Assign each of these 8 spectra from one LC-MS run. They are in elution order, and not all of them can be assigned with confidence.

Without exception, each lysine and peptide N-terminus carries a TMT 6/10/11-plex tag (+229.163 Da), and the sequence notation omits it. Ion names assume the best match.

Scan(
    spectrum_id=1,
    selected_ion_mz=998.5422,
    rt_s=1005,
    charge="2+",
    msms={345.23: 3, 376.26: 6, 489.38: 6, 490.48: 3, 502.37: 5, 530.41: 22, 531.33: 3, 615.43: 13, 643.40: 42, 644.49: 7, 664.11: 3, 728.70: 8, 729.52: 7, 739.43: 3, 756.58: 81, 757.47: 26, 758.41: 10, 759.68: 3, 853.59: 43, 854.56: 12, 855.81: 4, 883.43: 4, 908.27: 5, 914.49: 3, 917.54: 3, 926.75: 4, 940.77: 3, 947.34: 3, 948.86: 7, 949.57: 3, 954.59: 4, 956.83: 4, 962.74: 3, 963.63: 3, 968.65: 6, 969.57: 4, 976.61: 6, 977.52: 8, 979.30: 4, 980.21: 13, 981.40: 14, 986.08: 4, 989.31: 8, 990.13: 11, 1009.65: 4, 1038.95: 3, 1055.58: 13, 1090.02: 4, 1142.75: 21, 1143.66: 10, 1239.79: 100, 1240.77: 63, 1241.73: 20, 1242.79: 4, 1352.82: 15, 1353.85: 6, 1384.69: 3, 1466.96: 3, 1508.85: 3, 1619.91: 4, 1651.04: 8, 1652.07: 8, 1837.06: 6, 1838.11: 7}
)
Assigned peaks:
y9	1239.79
b5	756.58
y9 iso1	1240.77
y5 or b6	853.59
b4	643.40
b5 iso1	757.47
b3	530.41
y8 or b9	1142.75
y10	1352.82
a4	615.43
y7	1055.58
y13	1651.04
prec-H2O²⁺	989.31
a5	728.70
y13 iso1	1652.07
b4 iso1	644.49
y1	376.26
y6	968.65
y10 iso1	1353.85
y2	489.38
a3	502.37
y6 iso1	969.57
b13	1619.91
b8-H2O	1009.65
b1	345.23
b3 iso1	531.33
b7	940.77
b5-NH3	739.43
Assignment: DGQLLPSSN[Deamidated]YSNIK via the M+1 peak, 90%

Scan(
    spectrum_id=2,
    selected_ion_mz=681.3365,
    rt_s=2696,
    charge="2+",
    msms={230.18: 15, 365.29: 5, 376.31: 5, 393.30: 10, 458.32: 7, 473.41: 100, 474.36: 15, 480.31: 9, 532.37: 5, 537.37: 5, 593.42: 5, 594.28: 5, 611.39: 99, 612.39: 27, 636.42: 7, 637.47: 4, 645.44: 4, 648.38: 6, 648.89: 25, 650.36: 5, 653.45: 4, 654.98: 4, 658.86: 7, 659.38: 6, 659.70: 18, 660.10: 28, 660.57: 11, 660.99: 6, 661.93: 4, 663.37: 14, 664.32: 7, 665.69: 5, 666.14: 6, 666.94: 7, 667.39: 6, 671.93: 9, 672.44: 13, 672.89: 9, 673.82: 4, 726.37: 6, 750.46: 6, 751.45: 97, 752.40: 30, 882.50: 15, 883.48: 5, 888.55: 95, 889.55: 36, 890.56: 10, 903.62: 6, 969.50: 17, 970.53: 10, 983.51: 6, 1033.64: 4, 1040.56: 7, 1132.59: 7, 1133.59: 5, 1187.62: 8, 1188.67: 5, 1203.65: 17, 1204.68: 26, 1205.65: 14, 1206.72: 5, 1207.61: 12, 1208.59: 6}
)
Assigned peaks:
y5	611.39
b5	751.45
b5 iso1	752.40
y5 iso1	612.39
y9	969.50
y8 or b6	882.50
prec-H2O²⁺	672.44
b1	393.30
y9 iso1	970.53
y4 or b2	480.31
b9	1187.62
b8	1040.56
b4	636.42
y6	726.37
b7	983.51
b9 iso1	1188.67
b3	537.37
y5-H2O	593.42
a1	365.29
Assignment: YSGVN[Deamidated]MTGFR, 99%

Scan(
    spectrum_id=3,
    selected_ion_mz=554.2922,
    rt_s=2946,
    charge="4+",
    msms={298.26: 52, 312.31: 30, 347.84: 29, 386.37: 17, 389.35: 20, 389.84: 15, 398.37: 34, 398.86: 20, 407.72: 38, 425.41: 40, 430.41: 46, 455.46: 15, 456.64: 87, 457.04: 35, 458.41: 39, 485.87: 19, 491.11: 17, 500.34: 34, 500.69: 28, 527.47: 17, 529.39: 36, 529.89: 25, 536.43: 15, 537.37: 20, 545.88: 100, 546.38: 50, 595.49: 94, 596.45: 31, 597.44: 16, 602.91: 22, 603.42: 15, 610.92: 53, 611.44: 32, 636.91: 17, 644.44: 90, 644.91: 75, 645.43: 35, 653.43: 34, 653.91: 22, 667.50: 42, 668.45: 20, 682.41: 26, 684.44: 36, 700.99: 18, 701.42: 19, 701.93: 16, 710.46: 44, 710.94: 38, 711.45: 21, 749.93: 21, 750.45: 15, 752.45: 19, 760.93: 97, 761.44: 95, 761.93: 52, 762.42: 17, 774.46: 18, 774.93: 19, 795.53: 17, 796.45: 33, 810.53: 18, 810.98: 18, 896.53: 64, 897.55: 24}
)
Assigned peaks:
y12²⁺	760.93
b3	595.49
b3²⁺	298.26
a2	430.41
y5	667.50
y3	425.41
b2	458.41
b7²⁺	529.39
b5²⁺	398.37
b9²⁺	653.43
y6	796.45
b3 iso1	596.45
y2	312.31
b4²⁺	347.84
b8²⁺	602.91
y5 iso1	668.45
b11²⁺	774.46
y13²⁺	810.53
y10²⁺	636.91
b5	795.53
y4-NH3	536.43
y7²⁺	455.46
Assignment: VEHVTFN[Deamidated]FTLENQIHR, 98%

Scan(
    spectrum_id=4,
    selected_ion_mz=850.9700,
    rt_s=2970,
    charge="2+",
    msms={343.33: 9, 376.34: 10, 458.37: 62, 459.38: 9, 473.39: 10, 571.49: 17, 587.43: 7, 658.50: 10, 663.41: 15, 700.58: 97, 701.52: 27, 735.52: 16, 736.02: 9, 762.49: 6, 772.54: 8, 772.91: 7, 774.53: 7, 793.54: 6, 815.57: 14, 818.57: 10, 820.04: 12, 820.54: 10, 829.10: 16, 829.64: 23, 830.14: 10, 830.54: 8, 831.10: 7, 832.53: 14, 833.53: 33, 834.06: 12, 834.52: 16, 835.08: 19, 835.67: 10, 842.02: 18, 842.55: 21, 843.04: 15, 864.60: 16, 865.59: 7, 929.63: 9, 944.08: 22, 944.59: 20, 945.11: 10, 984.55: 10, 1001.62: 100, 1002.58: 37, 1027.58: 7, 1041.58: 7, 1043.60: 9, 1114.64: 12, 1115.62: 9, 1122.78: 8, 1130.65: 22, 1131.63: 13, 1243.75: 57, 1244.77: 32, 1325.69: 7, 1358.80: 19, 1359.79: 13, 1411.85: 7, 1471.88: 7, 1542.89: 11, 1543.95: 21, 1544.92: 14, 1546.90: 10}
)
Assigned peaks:
b7	1001.62
y6	700.58
b2	458.37
y11	1243.75
b7 iso1	1002.58
y11 iso1	1244.77
y6 iso1	701.52
y10	1130.65
y12	1358.80
prec-H2O²⁺	842.02
b3	571.49
y7	815.57
y12 iso1	1359.79
y10 iso1	1131.63
b8	1114.64
b4	658.50
b7-NH3	984.55
b1	343.33
b2 iso1	459.38
y9	1043.60
y8	929.63
b8 iso1	1115.62
b5	772.54
b11-H2O	1411.85
y5	587.43
Assignment: LDLSNNN[Deamidated]LTTLPR, 99%

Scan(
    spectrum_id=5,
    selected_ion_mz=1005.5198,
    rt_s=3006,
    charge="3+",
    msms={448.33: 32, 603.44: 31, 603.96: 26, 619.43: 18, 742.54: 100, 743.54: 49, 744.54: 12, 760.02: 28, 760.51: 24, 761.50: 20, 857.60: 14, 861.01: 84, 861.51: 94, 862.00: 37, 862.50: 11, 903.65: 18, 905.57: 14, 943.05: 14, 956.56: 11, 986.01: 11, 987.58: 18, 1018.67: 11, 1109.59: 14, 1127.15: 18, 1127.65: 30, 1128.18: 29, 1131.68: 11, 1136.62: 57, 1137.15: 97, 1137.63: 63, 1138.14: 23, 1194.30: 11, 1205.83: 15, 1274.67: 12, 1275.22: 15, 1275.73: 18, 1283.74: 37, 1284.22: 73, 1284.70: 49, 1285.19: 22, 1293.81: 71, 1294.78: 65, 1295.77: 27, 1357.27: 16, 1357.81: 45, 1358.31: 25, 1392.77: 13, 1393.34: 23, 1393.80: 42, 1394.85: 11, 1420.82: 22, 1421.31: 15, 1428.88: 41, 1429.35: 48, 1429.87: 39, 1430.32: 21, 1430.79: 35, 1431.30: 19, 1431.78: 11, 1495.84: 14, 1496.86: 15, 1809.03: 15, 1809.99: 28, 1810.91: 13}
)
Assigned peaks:
y6	742.54
b12²⁺	861.01
y11	1293.81
y11 iso1	1294.78
b17²⁺	1136.62
y6 iso1	743.54
y21²⁺	1283.74
b2	448.33
b7²⁺	603.44
b10²⁺	760.02
y18²⁺	1127.15
y22²⁺	1357.27
b7	1205.83
y16	1809.03
y13 iso1	1496.86
y13	1495.84
y7	857.60
y21-H2O²⁺ or a8	1274.67
b14²⁺	986.01
y8	956.56
Assignment: AFPSESKPSESN[Deamidated]YSSVDNLNLLR via the M+1 peak, 80%

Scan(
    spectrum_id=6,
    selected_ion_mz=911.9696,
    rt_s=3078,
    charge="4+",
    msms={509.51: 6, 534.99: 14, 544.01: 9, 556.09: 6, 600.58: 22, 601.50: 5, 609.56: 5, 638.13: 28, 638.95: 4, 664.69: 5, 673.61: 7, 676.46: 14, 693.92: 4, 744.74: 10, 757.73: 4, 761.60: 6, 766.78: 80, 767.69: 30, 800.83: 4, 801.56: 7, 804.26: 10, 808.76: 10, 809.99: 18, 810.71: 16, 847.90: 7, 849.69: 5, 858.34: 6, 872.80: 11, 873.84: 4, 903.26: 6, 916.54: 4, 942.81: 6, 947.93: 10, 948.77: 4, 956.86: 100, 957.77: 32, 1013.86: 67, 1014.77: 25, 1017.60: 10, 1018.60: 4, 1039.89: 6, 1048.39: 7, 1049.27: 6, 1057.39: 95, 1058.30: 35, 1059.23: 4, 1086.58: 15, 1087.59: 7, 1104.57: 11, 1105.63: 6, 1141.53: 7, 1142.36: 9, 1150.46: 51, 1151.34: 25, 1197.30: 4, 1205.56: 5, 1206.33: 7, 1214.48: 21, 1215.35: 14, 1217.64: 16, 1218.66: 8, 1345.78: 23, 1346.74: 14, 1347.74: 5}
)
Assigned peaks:
y12²⁺	956.86
y14²⁺	1057.39
y13²⁺	1013.86
y15²⁺	1150.46
b10	1345.78
y16²⁺	1214.48
b12²⁺ or y16³⁺	809.99
b9	1217.64
b8-H2O	1086.58
b10 iso1	1346.74
y13³⁺	676.46
b8	1104.57
y10²⁺	872.80
y9²⁺	808.76
y8²⁺	744.74
b7	1017.60
b9 iso1	1218.66
b8 iso1	1105.63
y7²⁺	693.92
b6	916.54
b7 iso1	1018.60
Assignment: VDQNDN[Deamidated]TSLQWSNPAQQTLYFDDKK via the M+1 peak, 65% or VDQNDN[Deamidated]TSLQWSNPAQQ[Deamidated]TLYFDDKK, 10%

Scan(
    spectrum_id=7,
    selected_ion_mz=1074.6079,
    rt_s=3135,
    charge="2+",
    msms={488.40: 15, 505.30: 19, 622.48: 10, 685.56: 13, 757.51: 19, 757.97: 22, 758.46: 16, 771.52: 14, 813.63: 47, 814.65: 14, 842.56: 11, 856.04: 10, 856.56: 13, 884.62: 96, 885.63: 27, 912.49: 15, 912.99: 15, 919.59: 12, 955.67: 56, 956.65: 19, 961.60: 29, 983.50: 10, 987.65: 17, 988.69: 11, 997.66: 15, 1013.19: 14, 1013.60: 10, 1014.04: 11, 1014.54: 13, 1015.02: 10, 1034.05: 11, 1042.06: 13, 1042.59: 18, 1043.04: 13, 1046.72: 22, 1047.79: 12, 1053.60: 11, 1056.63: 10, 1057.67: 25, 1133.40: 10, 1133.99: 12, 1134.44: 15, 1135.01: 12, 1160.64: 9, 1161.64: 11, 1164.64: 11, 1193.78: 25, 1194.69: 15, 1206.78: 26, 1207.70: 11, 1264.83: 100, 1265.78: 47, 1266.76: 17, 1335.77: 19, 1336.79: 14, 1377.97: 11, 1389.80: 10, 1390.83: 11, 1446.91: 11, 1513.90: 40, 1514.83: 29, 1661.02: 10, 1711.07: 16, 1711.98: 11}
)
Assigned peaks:
y12	1264.83
b6	884.62
y9	955.67
y12 iso1	1265.78
b5	813.63
b6 iso1	885.63
b9	1193.78
y9 iso1	956.65
y13	1335.77
y4	488.40
b9 iso1	1194.69
y13 iso1	1336.79
b5 iso1	814.65
y7	771.52
a6	856.56
b4	685.56
y8	842.56
a12 or y14-NH3	1446.91
b11	1377.97
b14	1661.02
Assignment: IQTLQAPPDIAPAN[Deamidated]VTLR, 85%

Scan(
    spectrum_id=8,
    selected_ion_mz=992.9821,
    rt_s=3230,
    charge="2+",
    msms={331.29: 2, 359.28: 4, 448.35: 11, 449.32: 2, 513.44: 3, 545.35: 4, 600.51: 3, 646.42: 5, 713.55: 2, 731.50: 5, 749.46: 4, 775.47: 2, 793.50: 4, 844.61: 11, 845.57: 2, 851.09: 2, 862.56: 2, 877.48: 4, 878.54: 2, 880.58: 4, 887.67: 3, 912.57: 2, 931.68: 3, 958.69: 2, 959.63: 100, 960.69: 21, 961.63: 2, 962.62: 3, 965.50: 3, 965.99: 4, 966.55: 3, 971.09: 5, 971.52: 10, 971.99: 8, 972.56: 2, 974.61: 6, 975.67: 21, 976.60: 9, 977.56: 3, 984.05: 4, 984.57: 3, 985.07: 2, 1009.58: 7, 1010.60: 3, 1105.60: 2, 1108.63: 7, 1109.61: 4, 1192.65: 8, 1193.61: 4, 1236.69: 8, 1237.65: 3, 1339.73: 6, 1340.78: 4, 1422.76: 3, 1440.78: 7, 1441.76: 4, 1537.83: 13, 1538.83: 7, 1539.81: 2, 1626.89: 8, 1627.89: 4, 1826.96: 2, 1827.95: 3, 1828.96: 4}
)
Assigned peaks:
y8-NH3	959.63
y8-NH3 iso1	960.69
b10	1537.83
y4	448.35
y8	976.60
y13	1626.89
y10	1192.65
b8	1236.69
b7	1108.63
b6	1009.58
y12	1440.78
b10 iso1	1538.83
y11	1339.73
y6-H2O	731.50
b3	646.42
y7	877.48
y10 iso1	1193.61
b4	793.50
y6	749.46
b7 iso1	1109.61
b1	359.28
b5	880.58
y13 iso1	1627.89
y11 iso1	1340.78
y12 iso1	1441.76
prec-H2O²⁺	984.05
b8 iso1	1237.65
y8 iso1	977.56
b6 iso1	1010.60
b5-H2O	862.56
y9	1105.60
b4-H2O	775.47
y7 iso1	878.54
a1	331.29
y4 iso1	449.32
y8-H2O	958.69
Assignment: EWTFSEVQWN[Deamidated]TTAR, 98%

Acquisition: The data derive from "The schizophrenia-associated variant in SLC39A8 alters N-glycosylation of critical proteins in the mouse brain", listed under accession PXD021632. The specimen is from Mus musculus. Recorded for this sample: material: cerebral cortex; time: adult; extract: N-glycopeptides (HILIC and multi-lectin enrichment, PNGase F deglycosylated); fraction: 9. Protein digestion was performed with trypsin. Instrument: Orbitrap Fusion Lumos (fragmentation by CID). Low-resolution MS/MS; allow 0.5 m/z on fragment masses.